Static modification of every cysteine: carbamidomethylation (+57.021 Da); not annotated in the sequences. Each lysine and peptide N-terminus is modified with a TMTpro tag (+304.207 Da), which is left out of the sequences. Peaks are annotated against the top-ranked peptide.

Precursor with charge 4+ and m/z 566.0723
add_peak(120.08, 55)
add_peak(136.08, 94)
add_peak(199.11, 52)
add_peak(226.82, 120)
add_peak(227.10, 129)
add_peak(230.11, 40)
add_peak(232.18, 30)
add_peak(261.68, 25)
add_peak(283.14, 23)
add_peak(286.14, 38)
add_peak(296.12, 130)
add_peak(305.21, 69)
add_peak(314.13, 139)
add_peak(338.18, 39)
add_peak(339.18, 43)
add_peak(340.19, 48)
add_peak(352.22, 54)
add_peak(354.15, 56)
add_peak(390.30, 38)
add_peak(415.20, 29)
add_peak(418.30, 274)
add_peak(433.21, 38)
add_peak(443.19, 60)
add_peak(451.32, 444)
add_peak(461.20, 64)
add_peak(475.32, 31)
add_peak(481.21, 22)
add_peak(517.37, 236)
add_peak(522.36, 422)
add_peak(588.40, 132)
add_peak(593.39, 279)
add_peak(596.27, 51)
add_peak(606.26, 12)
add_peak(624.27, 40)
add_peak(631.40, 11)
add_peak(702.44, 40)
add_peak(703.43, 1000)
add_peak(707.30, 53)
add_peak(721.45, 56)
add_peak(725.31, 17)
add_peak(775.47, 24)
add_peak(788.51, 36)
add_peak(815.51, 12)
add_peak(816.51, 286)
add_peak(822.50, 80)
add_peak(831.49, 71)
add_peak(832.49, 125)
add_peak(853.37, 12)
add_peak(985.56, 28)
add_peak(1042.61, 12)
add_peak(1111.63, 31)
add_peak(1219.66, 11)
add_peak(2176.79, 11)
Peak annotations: 451.32 y1 +K, 522.36 y2 +A, 261.68 y2 2+, 593.39 y3 +A, 721.45 y4 +Q, 822.50 y5 +T, 985.56 y6 +Y, 1219.66 y8 +SF, 418.30 b1 +L, 517.37 b2 +V, 588.40 b3 +A, 703.43 b4 +D, 816.51 b5 +L, 1042.61 b7 +PE, 1111.63 b8-H2O, 390.30 a1, 788.51 a5, 199.11 int. PE-CO, 227.10 int. PE, 230.11 int. TQ, 286.14 int. VAD, 296.12 int. PES-H2O, 314.13 int. PES, 340.19 int. LPE, 461.20 int. PESF, 624.27 int. PESFY, 725.31 int. PESFYT, 120.08 imm F, 136.08 imm Y, 305.21 tag ion
Sequence: LVADLPESFYTQAAK (99%)
PTMs: only the fixed ones
Chemical formula: C92[13C]14H167N19[15N]4O30
Share of listed intensity explained: 82%
Measured neutral mass: 2260.260 Da

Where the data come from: Enzyme used for proteolysis: trypsin. Which instrument? Orbitrap Fusion Lumos.